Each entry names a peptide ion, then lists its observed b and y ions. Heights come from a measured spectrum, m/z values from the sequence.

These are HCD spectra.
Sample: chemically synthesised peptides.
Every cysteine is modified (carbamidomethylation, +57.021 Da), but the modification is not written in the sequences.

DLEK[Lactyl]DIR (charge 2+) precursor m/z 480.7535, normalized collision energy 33
175.119	696	y1
229.118	260	b2
288.203	997	y2
403.230	342	y3
603.346	520	y4
732.389	999	y5

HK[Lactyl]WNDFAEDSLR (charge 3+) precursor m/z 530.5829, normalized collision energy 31
169.595	6	b2++
175.119	999	y1
245.635	4	y4++
262.634	43	b3++
288.203	176	y2
319.656	61	b4++
338.182	383	b2
345.674	12	y6++
375.235	271	y3
377.169	337	b5++
450.704	4	b6++
490.262	422	y4
524.262	93	b3
619.305	716	y5
638.305	106	b4
690.342	787	y6
708.315	10	b11++
753.331	669	b5
837.410	40	y7
900.400	98	b6
952.437	8	y8
971.437	9	b7

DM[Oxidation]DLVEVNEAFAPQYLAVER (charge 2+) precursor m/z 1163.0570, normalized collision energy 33
175.119	495	y1
263.070	170	b2
378.097	999	b3
474.267	242	y4
491.181	342	b4
975.526	679	y8
1046.563	379	y9
1193.631	202	y10
1264.668	194	y11
1507.754	254	y13

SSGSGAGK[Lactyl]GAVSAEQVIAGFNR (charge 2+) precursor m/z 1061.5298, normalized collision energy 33
175.071	22	b2
175.119	129	y1
289.162	98	y2
319.125	30	b4
436.230	46	y3
447.183	61	b6
493.252	273	y4
504.205	25	b7
564.289	476	y5
677.373	307	y6
704.321	25	b8
761.342	28	b9
776.441	126	y7
832.380	52	b10
904.500	188	y8
931.448	53	b11
1033.542	196	y9
1104.580	208	y10
1191.612	999	y11
1290.680	502	y12
1361.717	233	y13
1418.739	989	y14
1618.855	105	y15
1675.876	236	y16

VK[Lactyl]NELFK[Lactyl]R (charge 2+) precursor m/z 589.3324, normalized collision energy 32
175.119	456	y1
300.192	352	b2
375.235	208	y2
382.719	6	y5++
414.235	151	b3
439.740	9	y6++
502.277	11	b7++
522.303	199	y3
539.798	57	y7++
543.277	25	b4
635.388	236	y4
656.361	7	b5
764.430	283	y5
803.430	4	b6
878.473	999	y6
1078.589	111	y7

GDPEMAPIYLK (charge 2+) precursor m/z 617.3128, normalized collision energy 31
147.113	853	y1
173.056	107	b2
260.197	276	y2
270.108	87	b3
399.151	87	b4
418.241	107	y7++
423.260	261	y3
530.192	183	b5
531.289	999	y9++
536.344	31	y4
601.229	218	b6
633.397	705	y5
704.434	440	y6
835.475	895	y7
964.517	626	y8
974.429	6	b9
1061.570	204	y9